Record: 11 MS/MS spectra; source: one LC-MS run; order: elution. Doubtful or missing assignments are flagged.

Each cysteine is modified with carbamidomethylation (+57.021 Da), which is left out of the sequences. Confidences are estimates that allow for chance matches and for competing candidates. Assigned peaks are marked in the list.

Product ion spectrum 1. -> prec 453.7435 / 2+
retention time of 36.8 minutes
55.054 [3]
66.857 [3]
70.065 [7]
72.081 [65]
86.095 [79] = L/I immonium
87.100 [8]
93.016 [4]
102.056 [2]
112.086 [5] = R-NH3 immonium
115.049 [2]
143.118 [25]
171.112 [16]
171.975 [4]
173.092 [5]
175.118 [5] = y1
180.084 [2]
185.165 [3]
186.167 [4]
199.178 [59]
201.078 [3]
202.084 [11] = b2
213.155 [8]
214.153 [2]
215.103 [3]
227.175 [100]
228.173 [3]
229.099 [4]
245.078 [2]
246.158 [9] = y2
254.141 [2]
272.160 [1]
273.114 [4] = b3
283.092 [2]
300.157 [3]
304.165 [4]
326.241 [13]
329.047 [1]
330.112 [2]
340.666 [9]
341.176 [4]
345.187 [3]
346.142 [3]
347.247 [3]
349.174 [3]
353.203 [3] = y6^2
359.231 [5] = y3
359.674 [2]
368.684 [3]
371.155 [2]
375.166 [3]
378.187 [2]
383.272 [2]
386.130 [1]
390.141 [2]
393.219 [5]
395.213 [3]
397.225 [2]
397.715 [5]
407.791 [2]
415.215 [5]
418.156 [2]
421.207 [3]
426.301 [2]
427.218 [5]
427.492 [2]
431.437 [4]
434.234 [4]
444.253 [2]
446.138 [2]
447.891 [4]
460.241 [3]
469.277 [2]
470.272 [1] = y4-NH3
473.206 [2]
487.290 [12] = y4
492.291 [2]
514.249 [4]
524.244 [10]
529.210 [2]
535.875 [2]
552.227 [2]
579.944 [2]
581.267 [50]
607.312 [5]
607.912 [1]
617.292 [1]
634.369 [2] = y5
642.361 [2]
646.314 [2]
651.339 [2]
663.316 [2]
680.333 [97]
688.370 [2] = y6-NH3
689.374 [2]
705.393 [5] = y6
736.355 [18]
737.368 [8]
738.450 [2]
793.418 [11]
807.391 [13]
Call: SNAFQIAR, 0.30
Likely also present: VAEDVFAR (2+), giving 171.112: b2, 393.219: y3, 492.291: y4, 514.249: b5, 607.312: y5, 736.355: y6, 807.391: y7

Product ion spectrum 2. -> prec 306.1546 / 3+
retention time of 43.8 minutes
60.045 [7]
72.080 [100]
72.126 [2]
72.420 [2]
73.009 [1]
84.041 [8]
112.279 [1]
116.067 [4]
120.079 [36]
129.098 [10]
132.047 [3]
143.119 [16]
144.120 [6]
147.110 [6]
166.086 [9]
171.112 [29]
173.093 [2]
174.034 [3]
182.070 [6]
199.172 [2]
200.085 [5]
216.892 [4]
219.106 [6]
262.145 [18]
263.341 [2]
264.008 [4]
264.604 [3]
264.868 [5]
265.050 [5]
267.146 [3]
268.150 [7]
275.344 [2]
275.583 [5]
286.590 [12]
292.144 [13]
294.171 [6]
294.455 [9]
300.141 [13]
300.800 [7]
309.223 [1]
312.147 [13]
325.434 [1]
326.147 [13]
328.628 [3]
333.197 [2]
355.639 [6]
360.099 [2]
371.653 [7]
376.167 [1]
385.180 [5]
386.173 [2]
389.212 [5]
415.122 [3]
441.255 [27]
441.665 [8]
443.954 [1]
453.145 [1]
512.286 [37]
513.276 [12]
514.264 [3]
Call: unknown

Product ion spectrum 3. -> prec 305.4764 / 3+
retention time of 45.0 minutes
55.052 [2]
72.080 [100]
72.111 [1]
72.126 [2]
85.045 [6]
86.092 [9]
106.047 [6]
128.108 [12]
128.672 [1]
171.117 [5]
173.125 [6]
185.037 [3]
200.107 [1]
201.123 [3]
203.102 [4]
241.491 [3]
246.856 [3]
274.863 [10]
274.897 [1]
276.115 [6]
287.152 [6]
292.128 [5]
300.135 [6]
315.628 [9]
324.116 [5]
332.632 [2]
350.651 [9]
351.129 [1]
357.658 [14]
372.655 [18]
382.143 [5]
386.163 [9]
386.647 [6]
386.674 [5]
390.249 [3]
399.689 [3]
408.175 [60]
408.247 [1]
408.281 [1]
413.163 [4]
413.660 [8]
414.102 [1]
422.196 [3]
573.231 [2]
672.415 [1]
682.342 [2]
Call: unknown

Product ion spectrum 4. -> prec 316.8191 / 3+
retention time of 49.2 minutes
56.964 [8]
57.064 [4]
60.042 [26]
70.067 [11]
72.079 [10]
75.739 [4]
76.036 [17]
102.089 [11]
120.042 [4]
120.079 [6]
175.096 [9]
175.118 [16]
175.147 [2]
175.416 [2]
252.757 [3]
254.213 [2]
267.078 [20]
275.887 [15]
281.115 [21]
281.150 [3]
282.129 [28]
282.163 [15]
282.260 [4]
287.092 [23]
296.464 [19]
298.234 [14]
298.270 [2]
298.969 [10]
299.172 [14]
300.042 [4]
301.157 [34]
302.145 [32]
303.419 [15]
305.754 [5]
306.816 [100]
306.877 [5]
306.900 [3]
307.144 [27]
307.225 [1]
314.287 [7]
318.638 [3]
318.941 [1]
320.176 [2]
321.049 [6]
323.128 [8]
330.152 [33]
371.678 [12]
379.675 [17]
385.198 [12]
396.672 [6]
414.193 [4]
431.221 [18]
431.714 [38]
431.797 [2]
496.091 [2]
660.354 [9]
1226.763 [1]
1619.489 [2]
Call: none found

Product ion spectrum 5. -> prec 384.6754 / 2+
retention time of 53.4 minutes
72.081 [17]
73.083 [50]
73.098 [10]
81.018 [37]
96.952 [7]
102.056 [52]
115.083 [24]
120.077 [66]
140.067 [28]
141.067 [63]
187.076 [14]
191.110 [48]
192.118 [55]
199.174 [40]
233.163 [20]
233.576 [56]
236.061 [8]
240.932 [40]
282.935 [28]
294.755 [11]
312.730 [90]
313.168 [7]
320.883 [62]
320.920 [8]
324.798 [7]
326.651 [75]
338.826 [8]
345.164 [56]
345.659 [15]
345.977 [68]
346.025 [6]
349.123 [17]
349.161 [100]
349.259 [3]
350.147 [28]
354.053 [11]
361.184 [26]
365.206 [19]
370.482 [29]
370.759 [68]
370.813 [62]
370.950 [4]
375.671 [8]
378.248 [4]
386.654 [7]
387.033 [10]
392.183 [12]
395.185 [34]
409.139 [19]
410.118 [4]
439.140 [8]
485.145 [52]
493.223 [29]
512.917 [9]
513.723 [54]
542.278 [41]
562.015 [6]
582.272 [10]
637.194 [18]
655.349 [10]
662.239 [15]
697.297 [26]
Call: none found

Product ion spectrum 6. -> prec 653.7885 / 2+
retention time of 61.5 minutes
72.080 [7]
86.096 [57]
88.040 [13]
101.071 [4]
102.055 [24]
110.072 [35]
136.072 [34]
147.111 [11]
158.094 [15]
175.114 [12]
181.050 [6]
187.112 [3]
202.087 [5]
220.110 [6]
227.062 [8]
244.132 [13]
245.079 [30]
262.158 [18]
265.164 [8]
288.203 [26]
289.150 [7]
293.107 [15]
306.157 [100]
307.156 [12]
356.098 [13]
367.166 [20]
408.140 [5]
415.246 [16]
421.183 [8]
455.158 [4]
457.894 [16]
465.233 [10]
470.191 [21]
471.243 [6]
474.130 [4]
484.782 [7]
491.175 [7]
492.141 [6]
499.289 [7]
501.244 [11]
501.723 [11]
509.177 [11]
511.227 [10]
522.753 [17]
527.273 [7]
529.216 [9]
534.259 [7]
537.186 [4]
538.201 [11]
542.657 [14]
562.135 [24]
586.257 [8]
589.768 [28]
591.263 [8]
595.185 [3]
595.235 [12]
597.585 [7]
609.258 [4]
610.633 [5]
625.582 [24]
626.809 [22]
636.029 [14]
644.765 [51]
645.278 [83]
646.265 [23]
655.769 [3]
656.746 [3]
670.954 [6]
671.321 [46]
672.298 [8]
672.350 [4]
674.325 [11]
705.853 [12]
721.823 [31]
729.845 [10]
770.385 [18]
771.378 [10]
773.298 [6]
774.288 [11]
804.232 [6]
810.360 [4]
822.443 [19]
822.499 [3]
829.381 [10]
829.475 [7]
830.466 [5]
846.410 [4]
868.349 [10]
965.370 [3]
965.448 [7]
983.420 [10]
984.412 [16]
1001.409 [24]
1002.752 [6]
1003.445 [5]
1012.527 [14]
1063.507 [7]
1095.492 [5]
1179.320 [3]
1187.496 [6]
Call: unknown

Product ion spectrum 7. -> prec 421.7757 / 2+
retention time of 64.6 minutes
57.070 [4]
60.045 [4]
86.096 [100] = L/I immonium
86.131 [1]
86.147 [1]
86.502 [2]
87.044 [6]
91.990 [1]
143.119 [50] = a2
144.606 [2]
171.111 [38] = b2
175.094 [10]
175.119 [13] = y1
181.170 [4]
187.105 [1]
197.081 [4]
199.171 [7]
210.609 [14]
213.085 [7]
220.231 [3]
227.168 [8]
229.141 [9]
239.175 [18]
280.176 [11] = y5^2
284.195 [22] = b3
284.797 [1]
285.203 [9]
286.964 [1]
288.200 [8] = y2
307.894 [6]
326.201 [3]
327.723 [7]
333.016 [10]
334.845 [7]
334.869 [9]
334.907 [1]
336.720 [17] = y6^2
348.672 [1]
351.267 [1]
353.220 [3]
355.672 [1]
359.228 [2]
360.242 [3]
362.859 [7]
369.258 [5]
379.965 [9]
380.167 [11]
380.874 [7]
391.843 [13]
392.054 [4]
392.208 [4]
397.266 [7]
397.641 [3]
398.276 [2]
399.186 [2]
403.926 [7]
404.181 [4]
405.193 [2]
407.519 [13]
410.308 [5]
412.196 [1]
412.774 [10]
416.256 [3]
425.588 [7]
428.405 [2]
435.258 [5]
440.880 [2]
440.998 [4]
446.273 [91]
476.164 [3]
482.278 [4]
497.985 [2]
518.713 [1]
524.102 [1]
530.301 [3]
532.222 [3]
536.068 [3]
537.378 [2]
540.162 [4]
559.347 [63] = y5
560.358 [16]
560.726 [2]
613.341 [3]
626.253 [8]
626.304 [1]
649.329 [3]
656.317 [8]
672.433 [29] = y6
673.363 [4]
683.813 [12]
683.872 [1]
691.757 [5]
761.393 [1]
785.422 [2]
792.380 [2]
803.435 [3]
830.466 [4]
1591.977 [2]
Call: GLLISAIR, 0.40

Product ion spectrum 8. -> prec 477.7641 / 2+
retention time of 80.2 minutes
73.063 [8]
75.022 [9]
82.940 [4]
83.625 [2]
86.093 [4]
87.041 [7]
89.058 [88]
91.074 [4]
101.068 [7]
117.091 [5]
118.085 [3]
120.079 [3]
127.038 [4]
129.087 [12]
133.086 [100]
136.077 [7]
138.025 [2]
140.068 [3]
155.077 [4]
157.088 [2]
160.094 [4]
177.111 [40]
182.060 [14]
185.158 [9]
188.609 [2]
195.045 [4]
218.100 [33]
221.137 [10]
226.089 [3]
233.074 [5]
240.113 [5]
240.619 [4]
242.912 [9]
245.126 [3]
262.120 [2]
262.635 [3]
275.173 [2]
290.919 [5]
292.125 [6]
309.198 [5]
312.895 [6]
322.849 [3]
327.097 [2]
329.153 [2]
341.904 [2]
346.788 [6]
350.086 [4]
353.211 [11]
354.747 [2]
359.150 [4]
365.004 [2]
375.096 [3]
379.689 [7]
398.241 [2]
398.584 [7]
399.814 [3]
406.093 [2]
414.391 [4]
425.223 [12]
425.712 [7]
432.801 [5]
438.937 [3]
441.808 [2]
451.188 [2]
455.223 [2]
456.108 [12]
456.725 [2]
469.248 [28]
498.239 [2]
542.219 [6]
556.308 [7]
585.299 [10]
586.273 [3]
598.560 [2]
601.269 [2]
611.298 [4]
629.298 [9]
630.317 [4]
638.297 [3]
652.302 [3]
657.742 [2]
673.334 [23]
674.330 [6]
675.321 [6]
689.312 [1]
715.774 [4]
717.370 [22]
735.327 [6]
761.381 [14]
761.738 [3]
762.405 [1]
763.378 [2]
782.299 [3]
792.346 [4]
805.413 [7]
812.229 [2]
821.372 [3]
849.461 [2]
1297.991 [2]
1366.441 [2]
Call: unidentified

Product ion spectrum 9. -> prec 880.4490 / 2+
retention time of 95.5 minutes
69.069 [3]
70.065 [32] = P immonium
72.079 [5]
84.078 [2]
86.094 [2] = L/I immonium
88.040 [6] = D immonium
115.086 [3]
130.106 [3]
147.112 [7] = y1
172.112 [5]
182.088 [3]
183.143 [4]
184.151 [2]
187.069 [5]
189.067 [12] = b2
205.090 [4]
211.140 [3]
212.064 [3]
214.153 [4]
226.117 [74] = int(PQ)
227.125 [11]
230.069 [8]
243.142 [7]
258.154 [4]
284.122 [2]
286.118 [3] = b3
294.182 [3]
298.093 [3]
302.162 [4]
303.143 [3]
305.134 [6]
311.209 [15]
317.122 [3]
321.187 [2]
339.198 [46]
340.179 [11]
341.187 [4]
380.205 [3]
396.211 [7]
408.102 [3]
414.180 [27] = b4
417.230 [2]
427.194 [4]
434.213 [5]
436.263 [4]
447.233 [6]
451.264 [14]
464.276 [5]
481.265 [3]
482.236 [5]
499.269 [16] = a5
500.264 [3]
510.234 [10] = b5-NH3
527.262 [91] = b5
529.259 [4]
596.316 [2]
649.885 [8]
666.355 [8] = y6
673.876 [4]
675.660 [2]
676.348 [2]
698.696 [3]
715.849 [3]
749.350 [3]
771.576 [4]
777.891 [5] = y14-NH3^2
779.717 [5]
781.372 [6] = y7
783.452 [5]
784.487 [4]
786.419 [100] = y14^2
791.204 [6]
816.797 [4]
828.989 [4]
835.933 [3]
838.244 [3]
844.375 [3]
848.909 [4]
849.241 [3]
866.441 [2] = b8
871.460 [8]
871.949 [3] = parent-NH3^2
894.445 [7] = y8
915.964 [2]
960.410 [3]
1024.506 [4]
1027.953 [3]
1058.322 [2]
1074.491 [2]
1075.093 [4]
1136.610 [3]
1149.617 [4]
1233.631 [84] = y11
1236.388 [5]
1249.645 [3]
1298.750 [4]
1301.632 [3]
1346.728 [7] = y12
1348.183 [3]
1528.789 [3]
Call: GMPQIPIEIDSDGFIK, 0.99
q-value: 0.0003

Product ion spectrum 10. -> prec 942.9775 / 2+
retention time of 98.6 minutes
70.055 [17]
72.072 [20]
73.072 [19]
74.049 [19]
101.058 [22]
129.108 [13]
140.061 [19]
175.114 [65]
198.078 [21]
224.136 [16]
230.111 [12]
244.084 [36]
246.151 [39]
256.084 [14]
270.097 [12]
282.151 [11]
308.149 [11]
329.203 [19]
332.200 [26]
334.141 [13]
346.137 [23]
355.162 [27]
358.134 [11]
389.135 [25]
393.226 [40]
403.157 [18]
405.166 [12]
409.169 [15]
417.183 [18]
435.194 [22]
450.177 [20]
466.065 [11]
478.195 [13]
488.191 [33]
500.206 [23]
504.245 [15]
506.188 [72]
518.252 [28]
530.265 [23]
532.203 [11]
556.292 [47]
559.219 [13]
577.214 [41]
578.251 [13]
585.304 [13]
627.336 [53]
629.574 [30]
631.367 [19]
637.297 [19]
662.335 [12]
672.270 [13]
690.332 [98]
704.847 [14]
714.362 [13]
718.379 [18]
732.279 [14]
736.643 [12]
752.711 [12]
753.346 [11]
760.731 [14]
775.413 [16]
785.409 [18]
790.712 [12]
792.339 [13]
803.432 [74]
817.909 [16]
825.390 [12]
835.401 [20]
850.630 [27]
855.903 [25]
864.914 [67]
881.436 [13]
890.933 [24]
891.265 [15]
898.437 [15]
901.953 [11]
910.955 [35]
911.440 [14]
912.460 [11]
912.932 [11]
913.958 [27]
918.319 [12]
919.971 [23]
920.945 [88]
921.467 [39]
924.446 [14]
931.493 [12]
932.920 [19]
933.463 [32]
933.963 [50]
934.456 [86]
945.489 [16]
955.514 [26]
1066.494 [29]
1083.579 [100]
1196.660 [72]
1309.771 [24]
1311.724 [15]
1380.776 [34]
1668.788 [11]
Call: not identified

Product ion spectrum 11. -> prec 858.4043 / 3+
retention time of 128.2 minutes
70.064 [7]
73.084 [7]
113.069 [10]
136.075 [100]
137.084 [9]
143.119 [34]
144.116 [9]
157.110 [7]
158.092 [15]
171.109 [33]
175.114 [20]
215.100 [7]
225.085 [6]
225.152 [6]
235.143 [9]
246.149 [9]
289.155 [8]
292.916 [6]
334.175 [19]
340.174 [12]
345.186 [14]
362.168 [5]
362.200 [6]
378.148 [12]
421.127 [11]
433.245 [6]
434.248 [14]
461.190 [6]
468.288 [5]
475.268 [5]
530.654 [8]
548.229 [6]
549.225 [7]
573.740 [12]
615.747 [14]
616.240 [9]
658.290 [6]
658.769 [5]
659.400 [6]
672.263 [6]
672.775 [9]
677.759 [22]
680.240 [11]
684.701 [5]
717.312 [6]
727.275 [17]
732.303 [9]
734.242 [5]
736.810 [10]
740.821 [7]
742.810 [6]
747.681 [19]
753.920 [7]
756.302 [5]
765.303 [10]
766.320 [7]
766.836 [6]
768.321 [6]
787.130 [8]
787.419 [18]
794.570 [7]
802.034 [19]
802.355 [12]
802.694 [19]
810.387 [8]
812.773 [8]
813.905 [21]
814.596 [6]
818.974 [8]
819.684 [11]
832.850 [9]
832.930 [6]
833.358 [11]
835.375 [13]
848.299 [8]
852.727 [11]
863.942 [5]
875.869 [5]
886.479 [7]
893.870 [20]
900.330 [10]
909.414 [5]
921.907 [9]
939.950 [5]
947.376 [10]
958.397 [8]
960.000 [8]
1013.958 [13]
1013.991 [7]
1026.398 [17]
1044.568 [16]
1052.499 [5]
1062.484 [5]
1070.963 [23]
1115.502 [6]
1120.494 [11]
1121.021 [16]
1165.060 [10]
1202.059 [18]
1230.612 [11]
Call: unassigned

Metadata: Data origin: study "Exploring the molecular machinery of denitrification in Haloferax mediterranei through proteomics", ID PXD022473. The sample was obtained from Haloferax mediterranei ATCC 33500. The study characterises the membrane proteome of the haloarchaeon Haloferax mediterranei grown anaerobically with nitrate (denitrifying conditions). Membranes were solubilised with Triton X-100 into micelles, which were enriched for denitrification enzymes by two anion-exchange chromatography steps, and the crude extract and eluates were analysed by LC-MS/MS. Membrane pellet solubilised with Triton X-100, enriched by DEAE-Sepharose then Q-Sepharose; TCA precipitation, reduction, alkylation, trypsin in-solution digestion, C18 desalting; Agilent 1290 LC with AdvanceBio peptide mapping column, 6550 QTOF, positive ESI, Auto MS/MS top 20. Experimental condition: strain: R-4 (ATCC 33500); material: membrane fraction (detergent micelles); genotype: wild type; treatment: anaerobic with 50 mM nitrate (denitrifying); time: 6 days anaerobic incubation; medium: 20% salt water with 0.5% yeast extract; extract: Triton X-100 solubilised membrane proteins; method: reversed-phase peptide LC, positive ESI QTOF, Auto MS/MS. Cleavage enzyme: trypsin. The spectra were recorded with CID fragmentation.